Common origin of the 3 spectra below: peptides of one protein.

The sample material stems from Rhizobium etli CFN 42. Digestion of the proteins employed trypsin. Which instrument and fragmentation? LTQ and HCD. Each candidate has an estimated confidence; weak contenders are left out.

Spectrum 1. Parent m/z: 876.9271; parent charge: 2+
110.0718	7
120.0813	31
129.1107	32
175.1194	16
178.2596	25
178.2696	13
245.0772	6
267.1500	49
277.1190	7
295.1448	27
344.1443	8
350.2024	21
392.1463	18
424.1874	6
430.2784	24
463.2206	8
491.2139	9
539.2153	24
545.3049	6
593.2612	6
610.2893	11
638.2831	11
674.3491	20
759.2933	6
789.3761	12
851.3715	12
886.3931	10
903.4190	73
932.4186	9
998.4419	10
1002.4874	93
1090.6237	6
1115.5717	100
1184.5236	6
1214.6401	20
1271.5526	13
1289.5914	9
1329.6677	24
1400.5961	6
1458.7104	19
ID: FFEDVLVNDEDAAIR
Estimated confidence: 99%
Assigned peaks: {"175.1194": "y1 +R", "430.2784": "y4 +AAI", "545.3049": "y5 +D", "674.3491": "y6 +E", "789.3761": "y7 +D", "903.4190": "y8 +N", "1002.4874": "y9 +V", "1115.5717": "y10 +L", "1214.6401": "y11 +V", "1329.6677": "y12 +D", "1458.7104": "y13 +E", "295.1448": "b2 +FF", "424.1874": "b3 +E", "539.2153": "b4 +D", "638.2831": "b5 +V", "886.3931": "y8-17", "267.1500": "a2", "610.2893": "a5", "245.0772": "int ED", "277.1190": "int FE", "344.1443": "int EDV", "392.1463": "int FED", "491.2139": "int FEDV", "120.0813": "Imm-F"}
Likely interfering peptide: DTHESWFPDFMEGR, charge 2, m/z 877.37; its peaks: y7 851.3715, y8 998.4419, y9 1184.5236, y10 1271.5526, y11 1400.5961

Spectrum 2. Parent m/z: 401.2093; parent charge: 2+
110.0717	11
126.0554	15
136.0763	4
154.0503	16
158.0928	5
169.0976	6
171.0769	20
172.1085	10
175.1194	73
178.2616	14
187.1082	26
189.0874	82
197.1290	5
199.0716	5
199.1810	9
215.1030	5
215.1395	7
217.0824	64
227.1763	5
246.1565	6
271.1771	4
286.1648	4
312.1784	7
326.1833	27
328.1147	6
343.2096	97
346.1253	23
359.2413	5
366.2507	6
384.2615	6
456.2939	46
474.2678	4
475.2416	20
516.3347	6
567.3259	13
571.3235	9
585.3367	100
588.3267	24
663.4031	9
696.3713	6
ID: SEEIPAR
Estimated confidence: 99%
Assigned peaks: {"175.1194": "y1 +R", "246.1565": "y2 +A", "343.2096": "y3 +P", "456.2939": "y4 +I", "585.3367": "y5 +E", "217.0824": "b2 +SE", "346.1253": "b3 +E", "158.0928": "y1-17", "326.1833": "y3-17", "567.3259": "y5-18", "696.3713": "y6-18", "199.0716": "b2-18", "328.1147": "b3-18", "189.0874": "a2", "169.0976": "int PA"}

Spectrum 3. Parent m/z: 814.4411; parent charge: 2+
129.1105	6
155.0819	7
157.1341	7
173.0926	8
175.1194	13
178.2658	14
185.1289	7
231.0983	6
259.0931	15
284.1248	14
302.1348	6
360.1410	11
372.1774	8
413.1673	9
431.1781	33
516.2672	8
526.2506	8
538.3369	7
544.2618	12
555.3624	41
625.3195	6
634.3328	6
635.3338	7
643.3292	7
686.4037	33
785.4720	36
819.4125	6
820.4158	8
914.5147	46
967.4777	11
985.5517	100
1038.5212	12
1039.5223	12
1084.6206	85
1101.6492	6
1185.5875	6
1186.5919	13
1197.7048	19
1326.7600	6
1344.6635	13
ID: ATEEIVAEVMPGIIR
Estimated confidence: 99%
Assigned peaks: {"175.1194": "y1 +R", "555.3624": "y5", "686.4037": "y6 +M", "785.4720": "y7 +V", "914.5147": "y8 +E", "985.5517": "y9 +A", "1084.6206": "y10 +V", "1197.7048": "y11 +I", "173.0926": "b2 +AT", "302.1348": "b3 +E", "431.1781": "b4 +E", "544.2618": "b5 +I", "643.3292": "b6 +V", "538.3369": "y5-17", "155.0819": "b2-18", "284.1248": "b3-18", "413.1673": "b4-18", "526.2506": "b5-18", "625.3195": "b6-18", "516.2672": "a5", "231.0983": "int TE", "259.0931": "int EE", "360.1410": "int TEE", "372.1774": "int EEI"}

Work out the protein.
Glycine--tRNA ligase beta subunit (glyS, Q2KBT5).

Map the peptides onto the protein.
SEEIPAR (10-16), ATEEIVAEVMPGIIR (119-133), FFEDVLVNDEDAAIR (665-679).

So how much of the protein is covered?
The sequence coverage is 37 of 704 residues, equal to 5%.